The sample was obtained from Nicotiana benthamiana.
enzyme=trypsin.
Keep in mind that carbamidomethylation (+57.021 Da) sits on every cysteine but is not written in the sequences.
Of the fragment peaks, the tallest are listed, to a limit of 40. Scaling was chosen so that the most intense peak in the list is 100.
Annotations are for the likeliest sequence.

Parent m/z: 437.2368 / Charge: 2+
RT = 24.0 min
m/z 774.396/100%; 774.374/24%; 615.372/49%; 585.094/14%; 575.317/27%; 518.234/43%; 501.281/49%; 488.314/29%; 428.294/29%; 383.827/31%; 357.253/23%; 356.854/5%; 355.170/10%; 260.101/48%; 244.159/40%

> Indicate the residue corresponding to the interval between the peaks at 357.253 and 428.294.
Here the gap is 71.041, a match for alanine (A) with its residue mass of 71.037.

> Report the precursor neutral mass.
A neutral mass of 872.459 Da follows from (m/z − 1.00728) × 2.

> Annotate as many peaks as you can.
357.253: y3, 428.294: y4, 774.396: y6

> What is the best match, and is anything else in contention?
VCWAIPK
Probability: 95%

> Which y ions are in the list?
y3, y4 and y6.